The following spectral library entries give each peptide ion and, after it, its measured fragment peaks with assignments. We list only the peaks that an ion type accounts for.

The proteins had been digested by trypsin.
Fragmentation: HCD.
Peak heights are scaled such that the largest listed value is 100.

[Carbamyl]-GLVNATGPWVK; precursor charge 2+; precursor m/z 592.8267
101.035[2.4%] = b1
129.102[7.1%] = y1-H2O
130.086[7.3%] = y1-NH3
147.113[15.0%] = y1
158.093[3.1%] = internal-NA-CO
159.092[4.4%] = imm W
186.087[4.2%] = internal-NA
186.124[22.1%] = a2
214.119[100.0%] = b2
246.181[8.4%] = y2
256.145[5.5%] = internal-PW-CO
284.139[12.4%] = internal-PW
285.193[7.7%] = a3
313.187[19.3%] = b3
341.160[13.8%] = internal-GPW
383.208[5.9%] = internal-PWV
427.230[4.2%] = b4
432.261[3.2%] = y3
440.229[5.9%] = internal-GPWV
442.209[4.6%] = internal-TGPW
481.241[2.5%] = b5-NH3
498.268[6.9%] = b5
529.313[21.1%] = y4
586.335[33.6%] = y5
669.372[2.6%] = y6-H2O
687.383[36.8%] = y6
740.410[3.0%] = y7-H2O
758.419[24.5%] = y7
854.450[5.4%] = y8-H2O
855.436[14.9%] = y8-NH3
872.463[70.6%] = y8
954.507[7.8%] = y9-NH3
971.531[12.9%] = y9
ID confidence: 85%